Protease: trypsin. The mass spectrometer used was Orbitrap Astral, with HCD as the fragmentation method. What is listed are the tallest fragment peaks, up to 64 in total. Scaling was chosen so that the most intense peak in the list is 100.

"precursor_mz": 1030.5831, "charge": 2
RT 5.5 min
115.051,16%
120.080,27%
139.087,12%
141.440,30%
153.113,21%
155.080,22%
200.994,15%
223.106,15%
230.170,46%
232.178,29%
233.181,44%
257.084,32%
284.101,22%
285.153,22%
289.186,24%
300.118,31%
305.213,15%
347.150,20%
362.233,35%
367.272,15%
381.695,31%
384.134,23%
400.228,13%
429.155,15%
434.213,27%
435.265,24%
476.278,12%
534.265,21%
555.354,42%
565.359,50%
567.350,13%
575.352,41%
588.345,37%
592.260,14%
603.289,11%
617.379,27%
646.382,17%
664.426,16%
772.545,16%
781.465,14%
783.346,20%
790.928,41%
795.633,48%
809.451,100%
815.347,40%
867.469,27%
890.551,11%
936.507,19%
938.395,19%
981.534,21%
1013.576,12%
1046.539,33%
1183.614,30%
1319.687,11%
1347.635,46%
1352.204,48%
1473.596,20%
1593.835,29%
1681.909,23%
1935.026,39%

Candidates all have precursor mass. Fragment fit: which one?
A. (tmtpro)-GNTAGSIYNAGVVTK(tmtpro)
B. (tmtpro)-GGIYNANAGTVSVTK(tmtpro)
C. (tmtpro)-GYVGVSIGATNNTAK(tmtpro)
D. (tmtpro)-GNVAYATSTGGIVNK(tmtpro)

(D)
Series b and y, matched ions: 2 for A, 2 for B, 1 for C and 8 for D.

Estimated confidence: high, 99%
Peaks accounted for: 305.213 (intact tag), 362.233 (b1+), 476.278 (b2+), 565.359 (y2+), 575.352 (b3+), 646.382 (b4+), 664.426 (y3+), 809.451 (b5+), 981.534 (b7+), 1681.909 (y14-NH3+)